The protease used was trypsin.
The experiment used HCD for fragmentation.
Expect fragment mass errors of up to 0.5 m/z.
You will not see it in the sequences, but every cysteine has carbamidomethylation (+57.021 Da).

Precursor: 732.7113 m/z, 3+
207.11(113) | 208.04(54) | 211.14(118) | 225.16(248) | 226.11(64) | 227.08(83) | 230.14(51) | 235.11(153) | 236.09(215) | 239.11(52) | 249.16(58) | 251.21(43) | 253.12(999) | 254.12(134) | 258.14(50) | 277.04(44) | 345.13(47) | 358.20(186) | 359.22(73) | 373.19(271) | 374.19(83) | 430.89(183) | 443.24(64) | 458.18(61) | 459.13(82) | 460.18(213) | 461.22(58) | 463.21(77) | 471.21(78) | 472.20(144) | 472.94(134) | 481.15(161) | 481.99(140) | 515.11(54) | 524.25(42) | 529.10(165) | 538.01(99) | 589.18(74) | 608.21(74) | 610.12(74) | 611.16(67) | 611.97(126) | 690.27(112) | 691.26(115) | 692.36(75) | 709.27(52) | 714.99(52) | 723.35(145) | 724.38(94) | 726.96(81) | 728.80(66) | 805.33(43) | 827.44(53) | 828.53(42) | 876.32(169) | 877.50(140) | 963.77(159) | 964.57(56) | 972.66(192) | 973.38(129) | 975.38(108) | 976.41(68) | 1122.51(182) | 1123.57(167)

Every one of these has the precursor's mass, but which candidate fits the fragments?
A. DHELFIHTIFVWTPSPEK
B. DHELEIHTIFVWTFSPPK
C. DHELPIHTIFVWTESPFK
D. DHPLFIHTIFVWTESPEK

Best fit: D
Matched b and y ions by option: 6 for A, 5 for B, 4 for C and 17 for D.

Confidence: very high
Fragment ions: 225.16 is a2+; 235.11 is b2-H2O+; 253.12 is b2+; 258.14 is y2-H2O+; 373.19 is y3+; 374.19 is y3+ isotope; 430.89 is b7++; 443.24 is y4-NH3+; 460.18 is y4+; 461.22 is y4+ isotope; 463.21 is b4+; 481.15 is b8++; 538.01 is b9++; 589.18 is y5+; 690.27 is y6+; 723.35 is b6+; 726.96 is parent-H2O+++; 876.32 is y7+; 972.66 is y16++; 975.38 is y8+; 976.41 is y8+ isotope; 1122.51 is y9+